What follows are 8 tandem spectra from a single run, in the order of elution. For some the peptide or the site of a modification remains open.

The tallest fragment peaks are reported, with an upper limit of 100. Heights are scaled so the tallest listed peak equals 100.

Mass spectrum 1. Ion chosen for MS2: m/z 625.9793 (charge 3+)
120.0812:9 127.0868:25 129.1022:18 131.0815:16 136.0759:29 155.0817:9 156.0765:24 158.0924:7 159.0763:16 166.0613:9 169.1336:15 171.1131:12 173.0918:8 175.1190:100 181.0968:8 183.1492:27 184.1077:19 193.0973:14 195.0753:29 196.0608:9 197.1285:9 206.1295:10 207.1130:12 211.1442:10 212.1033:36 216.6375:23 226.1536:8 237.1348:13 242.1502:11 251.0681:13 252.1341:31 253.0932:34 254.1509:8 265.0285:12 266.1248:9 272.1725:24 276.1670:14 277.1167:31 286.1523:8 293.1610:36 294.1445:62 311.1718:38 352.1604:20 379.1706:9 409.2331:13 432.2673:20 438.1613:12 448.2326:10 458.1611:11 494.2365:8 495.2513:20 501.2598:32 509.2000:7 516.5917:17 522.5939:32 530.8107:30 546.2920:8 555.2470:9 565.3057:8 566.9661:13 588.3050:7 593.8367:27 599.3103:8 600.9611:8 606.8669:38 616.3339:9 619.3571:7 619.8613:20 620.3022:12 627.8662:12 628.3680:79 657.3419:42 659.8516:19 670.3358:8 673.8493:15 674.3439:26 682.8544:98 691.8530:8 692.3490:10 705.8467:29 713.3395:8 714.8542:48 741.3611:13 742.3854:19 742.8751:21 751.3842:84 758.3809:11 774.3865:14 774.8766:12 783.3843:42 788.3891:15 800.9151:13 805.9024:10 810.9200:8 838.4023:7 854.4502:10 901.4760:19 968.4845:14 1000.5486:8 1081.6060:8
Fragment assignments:
ion	m/z
y1 +R	175.1190
y3 +TR	432.2673
y3++	216.6375
y11++	657.3419
y12++ +N[Deamidated]	714.8542
y13++ +H	783.3843
y13+++	522.5939
b2 +NP	212.1033
b3 +V	311.1718
b4 +H	448.2326
b7++ +N[Deamidated]GH	379.1706
y1-NH3	158.0924
y12-CH4SO++	682.8544
y12-H2O++	705.8467
y13-CH4SO++	751.3842
y13-H2O++	774.3865
y13-NH3++	774.8766
b2-NH3	195.0753
b3-H2O	293.1610
b3-NH3	294.1445
a2	184.1077
precursor-NH3+++	620.3022
int GHA	266.1248
int VHN[Deamidated]	352.1604
Matches: {"NPVHN[Deamidated]GHALLM[Oxidation]QDTRR": 0.75}

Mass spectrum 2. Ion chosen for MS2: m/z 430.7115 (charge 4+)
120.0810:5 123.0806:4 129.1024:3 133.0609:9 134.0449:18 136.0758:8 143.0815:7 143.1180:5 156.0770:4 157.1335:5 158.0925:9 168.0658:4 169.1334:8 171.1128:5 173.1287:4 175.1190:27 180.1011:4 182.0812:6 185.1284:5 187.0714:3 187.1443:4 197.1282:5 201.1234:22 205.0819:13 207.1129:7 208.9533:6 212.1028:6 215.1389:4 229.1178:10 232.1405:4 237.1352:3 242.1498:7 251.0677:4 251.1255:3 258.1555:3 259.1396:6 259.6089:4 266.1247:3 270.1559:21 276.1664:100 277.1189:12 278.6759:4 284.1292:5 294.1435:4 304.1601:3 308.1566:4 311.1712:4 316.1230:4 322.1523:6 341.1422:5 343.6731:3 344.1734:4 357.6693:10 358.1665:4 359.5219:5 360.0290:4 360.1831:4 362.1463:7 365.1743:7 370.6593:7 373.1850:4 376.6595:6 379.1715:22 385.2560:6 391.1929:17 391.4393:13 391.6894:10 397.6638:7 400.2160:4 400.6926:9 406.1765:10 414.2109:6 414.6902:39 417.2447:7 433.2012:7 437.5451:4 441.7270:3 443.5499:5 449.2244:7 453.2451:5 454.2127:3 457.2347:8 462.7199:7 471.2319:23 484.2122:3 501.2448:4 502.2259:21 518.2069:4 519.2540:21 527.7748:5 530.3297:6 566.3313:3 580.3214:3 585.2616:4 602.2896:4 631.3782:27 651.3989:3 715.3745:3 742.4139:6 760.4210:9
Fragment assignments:
ion	m/z
y1 +R	175.1190
y2 +T	276.1664
y3 +D	391.1929
y4 +Q	519.2540
b2 +NP	212.1028
b3 +V	311.1712
b7++	379.1715
b8++ +A	414.6902
b9++ +L	471.2319
b10++ +L	527.7748
y1-NH3	158.0925
y2-H2O	258.1555
y2-NH3	259.1396
y3-H2O	373.1850
y4-H2O	501.2448
y4-NH3	502.2259
y4-H2O++	251.1255
y5-CH4SO	602.2896
y6-CH4SO	715.3745
b3-NH3	294.1435
b7-NH3++	370.6593
b8-NH3++	406.1765
b9-NH3++	462.7199
int AL-CO	157.1335
int PV-CO	169.1334
int AL	185.1284
int PV	197.1282
int VH	237.1352
int GHA	266.1247
Matches: {"NPVHN[Deamidated]GHALLM[Oxidation]QDTR": 0.90}
Order not fixed by the main ion series: N1-P2, H4-H7

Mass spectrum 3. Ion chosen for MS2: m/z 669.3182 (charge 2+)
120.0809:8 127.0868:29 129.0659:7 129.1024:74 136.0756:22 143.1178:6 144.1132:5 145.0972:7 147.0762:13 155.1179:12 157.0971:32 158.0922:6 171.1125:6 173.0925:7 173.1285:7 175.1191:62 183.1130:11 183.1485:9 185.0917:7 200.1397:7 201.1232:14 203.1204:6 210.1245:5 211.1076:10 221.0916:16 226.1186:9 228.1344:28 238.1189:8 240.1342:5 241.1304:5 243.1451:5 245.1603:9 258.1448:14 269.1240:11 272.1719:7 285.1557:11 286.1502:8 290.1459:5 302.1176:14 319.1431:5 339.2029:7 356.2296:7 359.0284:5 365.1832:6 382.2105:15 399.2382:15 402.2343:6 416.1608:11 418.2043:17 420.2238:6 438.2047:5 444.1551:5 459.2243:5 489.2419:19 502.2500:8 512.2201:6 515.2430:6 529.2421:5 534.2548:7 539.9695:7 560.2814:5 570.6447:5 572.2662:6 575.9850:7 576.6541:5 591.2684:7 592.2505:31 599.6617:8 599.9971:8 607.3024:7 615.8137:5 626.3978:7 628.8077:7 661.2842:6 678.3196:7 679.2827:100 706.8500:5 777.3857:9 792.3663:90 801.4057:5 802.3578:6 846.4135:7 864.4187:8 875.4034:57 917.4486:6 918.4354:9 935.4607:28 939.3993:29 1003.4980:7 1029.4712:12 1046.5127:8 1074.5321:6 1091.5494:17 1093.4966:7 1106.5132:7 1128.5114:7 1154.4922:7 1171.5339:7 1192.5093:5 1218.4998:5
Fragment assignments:
ion	m/z
y1 +R	175.1191
y2 +D	290.1459
y4 +GA	418.2043
y5 +A	489.2419
y6 +C	592.2505
y7 +S	679.2827
y8 +L	792.3663
y9 +M[+15.9949]	939.3993
b2 +IN	228.1344
b3 +K[+43.0058]	399.2382
y1-NH3	158.0922
y9-CH4SO	875.4034
b2-H2O	210.1245
b2-NH3	211.1076
b3-NH3	382.2105
b4-NH3	529.2421
b6-NH3++	365.1832
a2	200.1397
Matches: {"INK[+43.0058]M[+15.9949]LSCAGADR": 0.35}

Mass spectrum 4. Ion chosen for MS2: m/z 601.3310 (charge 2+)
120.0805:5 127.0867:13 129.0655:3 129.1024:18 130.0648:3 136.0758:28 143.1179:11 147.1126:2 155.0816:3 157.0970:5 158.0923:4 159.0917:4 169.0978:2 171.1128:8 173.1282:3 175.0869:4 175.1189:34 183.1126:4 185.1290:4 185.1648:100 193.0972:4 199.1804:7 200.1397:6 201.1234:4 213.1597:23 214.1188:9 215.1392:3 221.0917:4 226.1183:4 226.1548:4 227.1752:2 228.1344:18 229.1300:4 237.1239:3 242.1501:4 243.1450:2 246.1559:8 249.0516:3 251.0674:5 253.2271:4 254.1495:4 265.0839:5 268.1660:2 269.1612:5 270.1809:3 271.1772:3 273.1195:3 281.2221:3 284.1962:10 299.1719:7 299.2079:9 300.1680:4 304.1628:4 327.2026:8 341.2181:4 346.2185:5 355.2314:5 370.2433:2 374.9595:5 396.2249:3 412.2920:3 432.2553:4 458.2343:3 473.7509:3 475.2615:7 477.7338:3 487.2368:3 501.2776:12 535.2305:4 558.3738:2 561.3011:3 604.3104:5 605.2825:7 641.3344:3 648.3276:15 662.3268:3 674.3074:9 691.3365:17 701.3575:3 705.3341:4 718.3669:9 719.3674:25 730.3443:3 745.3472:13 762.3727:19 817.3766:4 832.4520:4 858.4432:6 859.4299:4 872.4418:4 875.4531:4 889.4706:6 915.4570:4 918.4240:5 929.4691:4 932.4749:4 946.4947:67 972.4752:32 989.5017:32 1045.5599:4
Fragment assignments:
ion	m/z
y1 +R	175.1189
y2 +E	304.1628
y3 +K[Carbamyl]	475.2615
y4 +E	604.3104
y5 +S	691.3365
y6 +A	762.3727
y7 +L	875.4531
y8 +G	932.4749
y9 +G	989.5017
b2 +LV	213.1597
b3 +G	270.1809
b4 +G	327.2026
y1-NH3	158.0923
y3-NH3	458.2343
y5-NH3	674.3074
y6-NH3	745.3472
y8-NH3	915.4570
y9-NH3	972.4752
a2	185.1648
a4	299.2079
int VGG	214.1188
int GGL	228.1344
int GLA	242.1501
int GGLA	299.1719
Matches: {"LVGGLASEK[Carbamyl]ER": 0.90}
Order not fixed by the main ion series: L1-V2

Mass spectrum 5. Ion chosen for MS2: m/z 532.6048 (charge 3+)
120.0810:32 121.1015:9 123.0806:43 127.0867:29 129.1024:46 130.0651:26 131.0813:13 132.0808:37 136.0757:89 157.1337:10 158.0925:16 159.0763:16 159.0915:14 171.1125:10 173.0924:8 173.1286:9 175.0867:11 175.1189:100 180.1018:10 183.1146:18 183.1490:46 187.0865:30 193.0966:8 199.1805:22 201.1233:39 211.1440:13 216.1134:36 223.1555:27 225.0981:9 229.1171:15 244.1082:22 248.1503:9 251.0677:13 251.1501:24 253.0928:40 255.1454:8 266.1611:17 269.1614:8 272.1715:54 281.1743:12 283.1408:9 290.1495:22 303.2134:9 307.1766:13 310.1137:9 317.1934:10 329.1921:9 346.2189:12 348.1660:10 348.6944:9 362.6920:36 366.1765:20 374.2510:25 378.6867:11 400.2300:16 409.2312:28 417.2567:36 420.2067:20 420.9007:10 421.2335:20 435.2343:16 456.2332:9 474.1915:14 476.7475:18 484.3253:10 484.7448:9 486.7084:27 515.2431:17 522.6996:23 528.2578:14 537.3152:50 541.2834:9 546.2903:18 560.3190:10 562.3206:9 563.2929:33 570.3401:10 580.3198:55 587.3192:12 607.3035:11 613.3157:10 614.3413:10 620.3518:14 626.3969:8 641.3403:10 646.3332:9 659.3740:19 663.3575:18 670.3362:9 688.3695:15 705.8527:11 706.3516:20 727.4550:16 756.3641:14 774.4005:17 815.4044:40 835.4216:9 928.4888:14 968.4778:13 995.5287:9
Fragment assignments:
ion	m/z
y1 +R	175.1189
y2 +K[Carbamyl]	346.2189
y3 +A	417.2567
y4 +Y	580.3198
b2 +LD	229.1171
b3 +H	366.1765
b5 +KF	641.3403
b6 +D	756.3641
b6++	378.6867
y1-NH3	158.0925
y2-NH3	329.1921
y3-NH3	400.2300
y4-NH3	563.2929
y5-CH4SO	663.3575
y9-NH3++	607.3035
b3-H2O	348.1660
a2	201.1233
int DHKF	528.2578
imm. F	120.0810
imm. Y	136.0757
Matches: {"LDHKFDLM[Oxidation]YAK[Carbamyl]R": 0.90}
Order not fixed by the main ion series: L1-D2, K4-F5, L7-M8

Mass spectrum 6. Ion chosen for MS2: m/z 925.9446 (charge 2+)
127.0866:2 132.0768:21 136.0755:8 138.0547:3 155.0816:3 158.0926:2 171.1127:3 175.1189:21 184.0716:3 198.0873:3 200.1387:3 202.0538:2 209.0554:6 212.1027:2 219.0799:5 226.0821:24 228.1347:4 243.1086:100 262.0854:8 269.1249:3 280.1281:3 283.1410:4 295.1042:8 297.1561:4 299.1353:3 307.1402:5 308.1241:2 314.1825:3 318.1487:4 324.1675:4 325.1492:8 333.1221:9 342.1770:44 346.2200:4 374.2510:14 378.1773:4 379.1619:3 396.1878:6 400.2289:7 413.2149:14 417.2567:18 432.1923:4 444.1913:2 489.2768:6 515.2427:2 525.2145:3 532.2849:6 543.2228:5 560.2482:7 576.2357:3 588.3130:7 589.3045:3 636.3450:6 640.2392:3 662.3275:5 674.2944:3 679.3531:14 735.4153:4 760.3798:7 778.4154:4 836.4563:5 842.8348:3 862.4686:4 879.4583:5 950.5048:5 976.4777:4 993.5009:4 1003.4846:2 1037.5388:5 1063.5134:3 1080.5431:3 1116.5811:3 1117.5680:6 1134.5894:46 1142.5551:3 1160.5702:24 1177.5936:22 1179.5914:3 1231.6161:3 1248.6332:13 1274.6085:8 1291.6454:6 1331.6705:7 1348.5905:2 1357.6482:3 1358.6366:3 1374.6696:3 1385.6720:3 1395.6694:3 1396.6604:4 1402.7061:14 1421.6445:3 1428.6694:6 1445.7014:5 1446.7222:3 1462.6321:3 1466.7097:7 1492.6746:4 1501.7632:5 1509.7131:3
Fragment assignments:
ion	m/z
y1 +R	175.1189
y2 +K[Carbamyl]	346.2200
y3 +A	417.2567
y4 +D	532.2849
y5 +F	679.3531
y6 +V	778.4154
y7 +T	879.4583
y8 +N	993.5009
y9 +S	1080.5431
y10 +P	1177.5936
y10++	589.3045
y11 +N	1291.6454
y13 +AM[Oxidation]	1509.7131
b2 +NQ	243.1086
b3 +V	342.1770
b4 +A	413.2149
b5 +M[Oxidation]	560.2482
b6 +N	674.2944
y1-NH3	158.0926
y3-NH3	400.2289
y5-NH3	662.3275
y8-NH3	976.4777
y9-NH3	1063.5134
y10-NH3	1160.5702
y11-NH3	1274.6085
y12-CH4SO	1374.6696
y12-NH3	1421.6445
y13-NH3	1492.6746
b2-NH3	226.0821
b3-H2O	324.1675
b3-NH3	325.1492
b4-NH3	396.1878
b5-NH3	543.2228
a3	314.1825
int VA	171.1127
int QV-CO	200.1387
int NP	212.1027
int AM[Oxidation]	219.0799
int QV	228.1347
int M[Oxidation]N	262.0854
int NPS	299.1353
int VAM[Oxidation]	318.1487
int AM[Oxidation]N	333.1221
int VAM[Oxidation]N	432.1923
Matches: {"NQVAM[Oxidation]NPSNTVFDAK[Carbamyl]R": 0.90}
Order not fixed by the main ion series: N1-Q2

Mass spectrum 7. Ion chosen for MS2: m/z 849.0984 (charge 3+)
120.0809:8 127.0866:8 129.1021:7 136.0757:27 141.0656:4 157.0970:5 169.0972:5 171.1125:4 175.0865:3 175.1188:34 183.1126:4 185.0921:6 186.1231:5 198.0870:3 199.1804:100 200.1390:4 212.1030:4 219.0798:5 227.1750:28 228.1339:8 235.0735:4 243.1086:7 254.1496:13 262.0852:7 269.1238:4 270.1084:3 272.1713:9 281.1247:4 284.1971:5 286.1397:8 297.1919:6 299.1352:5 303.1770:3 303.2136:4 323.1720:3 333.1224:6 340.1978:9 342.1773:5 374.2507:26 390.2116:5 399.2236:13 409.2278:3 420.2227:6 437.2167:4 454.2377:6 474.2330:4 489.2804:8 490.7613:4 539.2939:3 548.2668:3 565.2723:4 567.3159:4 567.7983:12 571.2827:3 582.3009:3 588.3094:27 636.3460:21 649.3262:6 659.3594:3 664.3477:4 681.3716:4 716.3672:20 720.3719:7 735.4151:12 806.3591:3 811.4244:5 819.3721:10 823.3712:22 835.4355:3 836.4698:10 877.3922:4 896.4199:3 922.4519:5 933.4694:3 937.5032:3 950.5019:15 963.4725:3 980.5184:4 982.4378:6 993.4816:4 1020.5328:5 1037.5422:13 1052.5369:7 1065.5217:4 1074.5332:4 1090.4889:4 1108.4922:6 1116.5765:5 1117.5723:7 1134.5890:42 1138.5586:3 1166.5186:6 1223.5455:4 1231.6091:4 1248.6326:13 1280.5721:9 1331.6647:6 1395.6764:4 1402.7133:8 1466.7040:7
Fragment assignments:
ion	m/z
y1 +R	175.1188
y2 +K	303.2136
y3 +A	374.2507
y4 +D	489.2804
y5 +F	636.3460
y6 +V	735.4151
y7 +T	836.4698
y8 +N	950.5019
y9 +S	1037.5422
y10 +P	1134.5890
y10++	567.7983
y11 +N	1248.6326
y12 +M[Oxidation]	1395.6764
y13 +A	1466.7040
b2 +LI	227.1750
b3 +G	284.1971
b4 +D	399.2236
b6 +PA	567.3159
b9 +K[Carbamyl]NQ	980.5184
b9++	490.7613
b12++ +VAM[Oxidation]	649.3262
y8-NH3	933.4694
y10-H2O	1116.5765
y10-NH3	1117.5723
y11-NH3	1231.6091
y12-CH4SO	1331.6647
y13-CH4SO	1402.7133
y19-NH3++	1065.5217
b8-NH3	835.4355
a2	199.1804
int PS-CO	157.0970
int PA	169.0972
int IG	171.1125
int PS	185.0921
int AK	200.1390
int NP	212.1030
int AM[Oxidation]	219.0798
int QV	228.1339
int NQ	243.1086
int M[Oxidation]N	262.0852
int GDP	270.1084
int NPS-H2O	281.1247
int IGD	286.1397
int NPS	299.1352
int AM[Oxidation]N	333.1224
int PAK[Carbamyl]	340.1978
int NQV	342.1773
int PAK[Carbamyl]N	454.2377
int PAK[Carbamyl]NQ	582.3009
int PAK[Carbamyl]NQV	681.3716
imm. F	120.0809
Matches: {"LIGDPAK[Carbamyl]NQVAM[Oxidation]NPSNTVFDAKR": 0.85}
Order not fixed by the main ion series: P5-A6, K7-Q9

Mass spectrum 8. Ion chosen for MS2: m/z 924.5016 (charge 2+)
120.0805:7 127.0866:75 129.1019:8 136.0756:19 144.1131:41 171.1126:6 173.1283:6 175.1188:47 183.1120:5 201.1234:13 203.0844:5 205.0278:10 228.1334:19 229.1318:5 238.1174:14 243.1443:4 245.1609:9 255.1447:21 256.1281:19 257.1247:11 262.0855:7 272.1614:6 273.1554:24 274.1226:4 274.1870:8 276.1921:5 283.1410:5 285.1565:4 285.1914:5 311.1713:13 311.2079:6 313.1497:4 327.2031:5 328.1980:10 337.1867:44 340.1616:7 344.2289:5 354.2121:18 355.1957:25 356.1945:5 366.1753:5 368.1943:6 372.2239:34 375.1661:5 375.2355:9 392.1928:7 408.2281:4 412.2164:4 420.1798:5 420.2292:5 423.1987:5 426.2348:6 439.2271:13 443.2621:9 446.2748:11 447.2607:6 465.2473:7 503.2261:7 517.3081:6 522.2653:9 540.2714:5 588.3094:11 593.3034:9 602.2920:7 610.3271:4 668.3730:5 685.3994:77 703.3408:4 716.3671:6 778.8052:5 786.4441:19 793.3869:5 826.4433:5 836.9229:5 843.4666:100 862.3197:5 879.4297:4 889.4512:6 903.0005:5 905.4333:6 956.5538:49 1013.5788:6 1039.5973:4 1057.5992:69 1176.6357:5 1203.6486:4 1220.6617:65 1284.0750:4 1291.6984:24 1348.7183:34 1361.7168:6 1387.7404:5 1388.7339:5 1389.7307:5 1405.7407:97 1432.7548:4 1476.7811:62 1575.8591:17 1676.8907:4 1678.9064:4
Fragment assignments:
ion	m/z
y1 +R	175.1188
y2 +V	274.1870
y3 +T	375.2355
y4 +A	446.2748
y5 +A	517.3081
y7 +PA	685.3994
y8 +T	786.4441
y9 +G	843.4666
y10 +L	956.5538
y11 +T	1057.5992
y12 +Y	1220.6617
y13 +A	1291.6984
y14 +G	1348.7183
y15 +G	1405.7407
y16 +A	1476.7811
y17 +V	1575.8591
y18 +T	1676.8907
b2 +[Carbamyl]-KT	273.1554
b3 +V	372.2239
b4 +A	443.2621
y7-NH3	668.3730
y9-NH3	826.4433
y11-H2O	1039.5973
y15-H2O	1387.7404
b2-H2O	255.1447
b2-NH3	256.1281
b3-H2O	354.2121
b3-NH3	355.1957
b4-NH3	426.2348
b6-NH3	540.2714
b7-H2O	610.3271
a1	144.1131
a2	245.1609
a3	344.2289
int VA	171.1126
int TV-CO	173.1283
int TV-H2O	183.1120
int TV	201.1234
int VAG	228.1334
int AGGA	257.1247
int TVA	272.1614
int VAGG	285.1565
int PAAA	311.1713
int PAAAT	412.2164
imm. Y	136.0756
y15-H2O M+1	1388.7339
y15-H2O M+2	1389.7307
Matches: {"[Carbamyl]-KTVAGGAYTLGTPAAATVR": 0.55, "K[Carbamyl]TVAGGAYTLGTPAAATVR": 0.35}

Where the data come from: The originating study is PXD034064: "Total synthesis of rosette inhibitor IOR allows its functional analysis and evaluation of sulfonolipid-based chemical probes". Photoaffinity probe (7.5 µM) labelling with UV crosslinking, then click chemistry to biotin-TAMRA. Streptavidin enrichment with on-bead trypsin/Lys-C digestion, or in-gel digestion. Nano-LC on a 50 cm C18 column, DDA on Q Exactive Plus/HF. Peptides were generated by digestion with trypsin.